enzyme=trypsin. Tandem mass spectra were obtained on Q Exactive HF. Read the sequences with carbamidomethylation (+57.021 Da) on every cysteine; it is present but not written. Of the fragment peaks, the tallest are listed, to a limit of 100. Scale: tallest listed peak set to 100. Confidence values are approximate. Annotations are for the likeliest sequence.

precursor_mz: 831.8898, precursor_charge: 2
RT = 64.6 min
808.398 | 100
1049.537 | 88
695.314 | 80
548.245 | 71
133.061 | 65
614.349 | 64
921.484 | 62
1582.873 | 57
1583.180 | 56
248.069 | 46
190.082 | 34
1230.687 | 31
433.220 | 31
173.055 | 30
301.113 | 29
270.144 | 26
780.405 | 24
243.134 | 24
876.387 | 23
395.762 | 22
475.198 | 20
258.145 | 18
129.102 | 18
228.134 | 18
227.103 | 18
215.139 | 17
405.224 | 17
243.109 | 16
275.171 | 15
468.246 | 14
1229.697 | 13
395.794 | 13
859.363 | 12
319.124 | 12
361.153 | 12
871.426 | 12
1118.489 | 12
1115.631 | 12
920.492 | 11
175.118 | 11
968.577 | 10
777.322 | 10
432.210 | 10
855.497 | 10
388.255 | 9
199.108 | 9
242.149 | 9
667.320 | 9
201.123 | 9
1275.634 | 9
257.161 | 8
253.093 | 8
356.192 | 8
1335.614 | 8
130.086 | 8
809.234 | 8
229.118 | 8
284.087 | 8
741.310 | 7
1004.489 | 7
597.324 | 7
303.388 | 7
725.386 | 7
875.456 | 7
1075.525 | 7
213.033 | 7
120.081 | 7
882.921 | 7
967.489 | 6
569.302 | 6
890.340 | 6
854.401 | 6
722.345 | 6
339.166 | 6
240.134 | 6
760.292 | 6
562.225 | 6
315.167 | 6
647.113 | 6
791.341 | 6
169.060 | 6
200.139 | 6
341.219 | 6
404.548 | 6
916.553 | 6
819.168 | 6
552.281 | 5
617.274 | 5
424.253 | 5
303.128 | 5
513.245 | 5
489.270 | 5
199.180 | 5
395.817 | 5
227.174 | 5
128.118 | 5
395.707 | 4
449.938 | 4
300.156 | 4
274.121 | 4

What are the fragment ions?
133.061 is y1; 173.055 is y2-NH3; 190.082 is y2; 248.069 is b2; 301.113 is y3-H2O; 319.124 is y3; 361.153 is b3; 432.210 is y4; 475.198 is b4; 562.225 is b5; 760.292 is b7-NH3; 777.322 is b7; 859.363 is b8-NH3; 876.387 is b8; 1118.489 is b10

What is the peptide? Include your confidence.
SCLNSTNVQNLLEGN 0.99

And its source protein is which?
Thioredoxin domain-containing protein 17 (G4V5Q2), residues 120 to 134.

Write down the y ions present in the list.
y1, y2, y3 and y4.

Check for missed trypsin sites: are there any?
Zero missed sites.